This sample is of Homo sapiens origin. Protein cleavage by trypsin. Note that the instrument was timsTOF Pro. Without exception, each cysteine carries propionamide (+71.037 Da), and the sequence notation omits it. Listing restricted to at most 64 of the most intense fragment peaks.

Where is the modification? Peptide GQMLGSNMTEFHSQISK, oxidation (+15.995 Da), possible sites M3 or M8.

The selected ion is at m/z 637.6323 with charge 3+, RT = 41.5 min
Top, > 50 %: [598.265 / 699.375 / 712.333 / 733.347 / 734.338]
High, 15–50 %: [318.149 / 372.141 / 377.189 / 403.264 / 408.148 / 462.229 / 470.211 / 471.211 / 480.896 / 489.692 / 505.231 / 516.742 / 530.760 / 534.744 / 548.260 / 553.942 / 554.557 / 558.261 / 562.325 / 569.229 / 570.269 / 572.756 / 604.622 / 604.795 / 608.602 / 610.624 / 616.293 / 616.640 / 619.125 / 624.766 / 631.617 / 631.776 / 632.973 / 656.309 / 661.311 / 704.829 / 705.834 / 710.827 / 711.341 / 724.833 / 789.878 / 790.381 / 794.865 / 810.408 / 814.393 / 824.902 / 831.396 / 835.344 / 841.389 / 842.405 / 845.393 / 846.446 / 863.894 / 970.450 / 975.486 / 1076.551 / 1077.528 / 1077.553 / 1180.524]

Compatible with y12++ at 704.829, y13++ at 733.347 and y14++ at 789.878: M3. Not compatible: M8. Site: M3. Peptide: GQM[Oxidation]LGSNMTEFHSQISK.

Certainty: very strong
Explained peaks: 318.149 (int. M[Oxidation]LG); 562.325 (y5); 616.293 (precursor-CH4SO+++); 631.617 (precursor-H2O+++); 661.311 (y11++); 699.375 (y6); 704.829 (y12++); 724.833 (y13-NH3++); 733.347 (y13++); 789.878 (y14++); 790.381 (y14++ isotope); 835.344 (b8); 846.446 (y7); 975.486 (y8); 1076.551 (y9); 1077.553 (y9 isotope)